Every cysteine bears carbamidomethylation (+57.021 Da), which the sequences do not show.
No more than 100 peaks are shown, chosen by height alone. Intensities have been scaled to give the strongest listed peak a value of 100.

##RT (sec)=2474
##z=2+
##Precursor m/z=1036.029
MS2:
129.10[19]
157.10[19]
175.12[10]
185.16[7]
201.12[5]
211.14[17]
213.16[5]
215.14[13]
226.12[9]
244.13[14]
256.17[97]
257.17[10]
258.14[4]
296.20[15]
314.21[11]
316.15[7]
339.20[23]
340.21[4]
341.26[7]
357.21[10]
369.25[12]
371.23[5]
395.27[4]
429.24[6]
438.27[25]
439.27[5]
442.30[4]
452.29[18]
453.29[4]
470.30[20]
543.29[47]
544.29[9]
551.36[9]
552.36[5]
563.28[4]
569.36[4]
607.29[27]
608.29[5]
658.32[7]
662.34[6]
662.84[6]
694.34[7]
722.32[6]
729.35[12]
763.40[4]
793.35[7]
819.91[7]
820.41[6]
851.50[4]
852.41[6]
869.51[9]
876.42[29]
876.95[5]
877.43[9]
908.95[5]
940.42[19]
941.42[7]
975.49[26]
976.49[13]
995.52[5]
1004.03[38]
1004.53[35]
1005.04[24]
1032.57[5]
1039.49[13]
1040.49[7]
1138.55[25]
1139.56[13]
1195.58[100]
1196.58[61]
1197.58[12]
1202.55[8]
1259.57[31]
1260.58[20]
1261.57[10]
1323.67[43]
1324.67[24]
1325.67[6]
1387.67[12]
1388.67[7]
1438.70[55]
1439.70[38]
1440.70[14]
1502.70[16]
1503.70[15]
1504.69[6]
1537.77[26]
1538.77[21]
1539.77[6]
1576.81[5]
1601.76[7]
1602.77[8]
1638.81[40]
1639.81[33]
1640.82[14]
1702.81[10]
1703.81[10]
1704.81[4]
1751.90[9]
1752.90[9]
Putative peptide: GVVITVDKGYVFADAE[Methyl]AM[Oxidation]R, 90%
PTMs: methylation on E16 and oxidation on M18; Calculated monoisotopic mass: 2070.0456 Da; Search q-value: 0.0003; Source protein: Sec translocon accessory complex subunit YajC (yajC, A0A1P8JK14); Protein positions: 87-105; Species: Prevotella intermedia; Observed mass: 2070.043 Da
Fragment annotation: 129.10 a2, 157.10 b2, 175.12 y1, 256.17 b3, 257.17 b3+i, 296.20 internal-VIT-H2O, 314.21 internal-VIT, 316.15 internal-TVD, 341.26 a4, 369.25 b4, 429.24 internal-ITVD, 442.30 a5, 452.29 b5-H2O, 453.29 b5-H2O+i, 470.30 b5, 543.29 y5-CH4SO, 544.29 y5-CH4SO+i, 551.36 b6-H2O, 552.36 b6-H2O+i, 569.36 b6, 607.29 y5, 608.29 y5+i, 658.32 y6-CH4SO, 662.34 y12-CH4SO^2, 662.84 y12-CH4SO^2+i, 694.34 y12^2, 722.32 y6, 729.35 y7-CH4SO, 793.35 y7, 851.50 b9-H2O, 869.51 b9, 876.42 y8-CH4SO, 877.43 y8-CH4SO+i, 940.42 y8, 941.42 y8+i, 975.49 y9-CH4SO, 976.49 y9-CH4SO+i, 1004.03 precursor-CH4SO^2, 1004.53 precursor-CH4SO^2+i, 1005.04 precursor-CH4SO^2+2i, 1032.57 b10, 1039.49 y9, 1040.49 y9+i, 1138.55 y10-CH4SO, 1139.56 y10-CH4SO+i, 1195.58 y11-CH4SO, 1196.58 y11-CH4SO+i, 1197.58 y11-CH4SO+2i, 1202.55 y10, 1259.57 y11, 1260.58 y11+i, 1261.57 y11+2i, 1323.67 y12-CH4SO, 1324.67 y12-CH4SO+i, 1325.67 y12-CH4SO+2i, 1387.67 y12, 1388.67 y12+i, 1438.70 y13-CH4SO, 1439.70 y13-CH4SO+i, 1440.70 y13-CH4SO+2i, 1502.70 y13, 1503.70 y13+i, 1504.69 y13+2i, 1537.77 y14-CH4SO, 1538.77 y14-CH4SO+i, 1539.77 y14-CH4SO+2i, 1601.76 y14, 1602.77 y14+i, 1638.81 y15-CH4SO, 1639.81 y15-CH4SO+i, 1640.82 y15-CH4SO+2i, 1702.81 y15, 1703.81 y15+i, 1704.81 y15+2i, 1751.90 y16-CH4SO, 1752.90 y16-CH4SO+i

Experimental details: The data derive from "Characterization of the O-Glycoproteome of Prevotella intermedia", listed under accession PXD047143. Sample from Prevotella intermedia ATCC 25611 = DSM 20706. Sample details: strain: ATCC 25611. Proteolysis was carried out with trypsin. The mass spectrometer used for acquisition was Orbitrap Fusion Lumos.